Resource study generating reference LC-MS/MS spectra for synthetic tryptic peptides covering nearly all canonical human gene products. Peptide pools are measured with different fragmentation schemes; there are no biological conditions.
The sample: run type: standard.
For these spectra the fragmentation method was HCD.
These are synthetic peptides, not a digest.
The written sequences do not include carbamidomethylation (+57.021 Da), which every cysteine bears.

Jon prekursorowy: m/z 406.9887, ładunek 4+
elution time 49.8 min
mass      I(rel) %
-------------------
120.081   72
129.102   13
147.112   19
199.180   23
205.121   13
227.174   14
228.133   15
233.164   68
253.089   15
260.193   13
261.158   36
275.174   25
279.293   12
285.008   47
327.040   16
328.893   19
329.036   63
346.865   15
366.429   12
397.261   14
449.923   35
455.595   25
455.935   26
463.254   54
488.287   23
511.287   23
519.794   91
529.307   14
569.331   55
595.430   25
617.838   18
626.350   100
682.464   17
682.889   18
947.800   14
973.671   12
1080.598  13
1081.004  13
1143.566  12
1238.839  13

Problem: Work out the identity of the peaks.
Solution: 120.081 (immonium F), 129.102 (y(1)-H2O), 147.112 (y(1)), 199.180 (internal LL-CO), 227.174 (internal LL), 228.133 (internal LN), 233.164 (a(2)), 260.193 (y(2)), 261.158 (b(2)), 346.865 (y(8)³⁺), 397.261 (y(3)), 455.595 (y(11)³⁺), 463.254 (y(7)²⁺), 488.287 (b(4)), 511.287 (y(8)-NH3²⁺), 519.794 (y(8)²⁺), 569.331 (y(9)²⁺), 617.838 (y(10)-NH3²⁺), 626.350 (y(10)²⁺), 682.889 (y(11)²⁺)

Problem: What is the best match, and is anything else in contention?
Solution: FLLNVLDRAWHIK (prob. 99%)